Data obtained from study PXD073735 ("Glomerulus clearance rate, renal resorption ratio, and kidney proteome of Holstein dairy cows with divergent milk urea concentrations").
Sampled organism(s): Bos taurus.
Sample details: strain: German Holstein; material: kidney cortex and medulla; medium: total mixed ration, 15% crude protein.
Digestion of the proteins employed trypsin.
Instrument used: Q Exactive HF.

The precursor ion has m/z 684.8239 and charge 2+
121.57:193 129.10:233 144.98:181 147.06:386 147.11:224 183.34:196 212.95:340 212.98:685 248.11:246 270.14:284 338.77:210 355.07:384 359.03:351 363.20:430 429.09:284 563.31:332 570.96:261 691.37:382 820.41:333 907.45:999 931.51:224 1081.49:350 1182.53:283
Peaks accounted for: 363.20 y(3) | 563.31 y(5) | 691.37 y(6) | 820.41 y(7) | 907.45 y(8) | 1081.49 y(9) | 1182.53 y(10) | 270.14 b(3)-H2O
Plausible peptides:
* VSTC[Propionamide]SEQSLSTR	99%
Theoretical neutral mass: 1367.6351 Da
Error: -1.3 ppm
Explained intensity: 44%
Bonds covered: 7 of 11
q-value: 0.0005
Organism: Bos taurus
Observed mass: 1367.633 Da